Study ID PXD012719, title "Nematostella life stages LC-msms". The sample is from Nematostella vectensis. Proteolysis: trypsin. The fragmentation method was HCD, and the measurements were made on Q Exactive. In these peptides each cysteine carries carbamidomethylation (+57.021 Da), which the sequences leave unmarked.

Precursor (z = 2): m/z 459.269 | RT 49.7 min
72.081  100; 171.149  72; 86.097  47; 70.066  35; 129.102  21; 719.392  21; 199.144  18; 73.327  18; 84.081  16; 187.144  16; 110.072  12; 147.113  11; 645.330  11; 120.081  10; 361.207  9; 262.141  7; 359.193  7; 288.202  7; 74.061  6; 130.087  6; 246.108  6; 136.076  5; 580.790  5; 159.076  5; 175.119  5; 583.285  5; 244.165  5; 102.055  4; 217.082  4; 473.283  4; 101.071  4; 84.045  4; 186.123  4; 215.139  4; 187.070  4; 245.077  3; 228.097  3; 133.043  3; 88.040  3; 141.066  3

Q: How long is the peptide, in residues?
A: Number of residues: 9.

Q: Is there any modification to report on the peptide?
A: No, none.

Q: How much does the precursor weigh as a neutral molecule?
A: 916.523 Da, found by subtracting 1.00728 from the m/z and multiplying the difference by 2.

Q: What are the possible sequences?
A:
#1 VVSSAIVDK (0.98)

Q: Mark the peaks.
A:
* 147.11 = y1
* 262.14 = y2
* 361.21 = y3
* 719.39 = y7
* 199.14 = b2
* 129.10 = y1-H2O
* 130.09 = y1-NH3
* 171.15 = a2
* 141.07 = internal-SA-H2O
* 159.08 = internal-SA
* 228.10 = internal-SSA-H2O
* 246.11 = internal-SSA
* 359.19 = internal-SSAI
* 72.08 = V immonium
* 84.08 = K-NH3 immonium
* 86.10 = L/I immonium
* 88.04 = D immonium

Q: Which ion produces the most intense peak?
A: The peak at m/z 72.081 is the ion V immonium, which here means the immonium ion of valine.